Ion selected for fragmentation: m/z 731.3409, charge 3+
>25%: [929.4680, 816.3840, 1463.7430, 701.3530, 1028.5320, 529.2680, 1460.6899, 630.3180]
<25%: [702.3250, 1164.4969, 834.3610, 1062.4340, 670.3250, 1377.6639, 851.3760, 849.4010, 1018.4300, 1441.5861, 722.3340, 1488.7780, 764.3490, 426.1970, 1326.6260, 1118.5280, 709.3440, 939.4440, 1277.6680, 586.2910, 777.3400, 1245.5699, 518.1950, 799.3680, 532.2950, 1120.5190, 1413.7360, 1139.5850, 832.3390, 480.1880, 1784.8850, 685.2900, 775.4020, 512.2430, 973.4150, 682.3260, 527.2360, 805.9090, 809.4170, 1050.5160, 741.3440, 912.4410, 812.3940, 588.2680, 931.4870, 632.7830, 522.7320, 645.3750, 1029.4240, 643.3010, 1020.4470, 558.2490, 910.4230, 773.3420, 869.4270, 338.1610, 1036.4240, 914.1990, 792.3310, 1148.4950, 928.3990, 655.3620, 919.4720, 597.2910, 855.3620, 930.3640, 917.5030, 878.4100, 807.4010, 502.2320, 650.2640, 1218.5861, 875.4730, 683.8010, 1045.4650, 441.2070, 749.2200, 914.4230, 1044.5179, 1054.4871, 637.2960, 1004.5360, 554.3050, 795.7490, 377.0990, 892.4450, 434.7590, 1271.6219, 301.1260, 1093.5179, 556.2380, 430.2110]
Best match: SDLGPSYGGW(ox)QVLDATPQER
Certainty: likely, 75%
Precursor neutral mass: 2191.001 Da
Assigned peaks: {"929.4680": "y8", "816.3840": "y7", "701.3530": "y6", "1028.5320": "y9", "529.2680": "y4", "630.3180": "y5", "1164.4969": "b11", "834.3610": "b9", "1018.4300": "b10-H2O", "777.3400": "b8", "1245.5699": "b12-H2O", "799.3680": "y7-NH3", "1139.5850": "y10-NH3", "480.1880": "int(YGGW(ox))", "512.2430": "y4-NH3", "912.4410": "y8-NH3", "910.4230": "y16++", "1036.4240": "b10"}

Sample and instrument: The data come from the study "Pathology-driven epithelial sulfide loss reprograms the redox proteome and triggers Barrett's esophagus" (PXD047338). Material from Homo sapiens was analysed. Biopsies lysed in HEN buffer with NBF-Cl; persulfidated proteins enriched (dimedone-based switch) or total proteome after methanol/chloroform precipitation; trypsin digestion, HLB desalting; nanoLC C18 gradient, timsTOF Pro 2 PASEF DDA; PEAKS Online. Sample conditions: material: esophageal biopsy. The enzyme used for digestion was trypsin. Recorded on timsTOF Pro 2.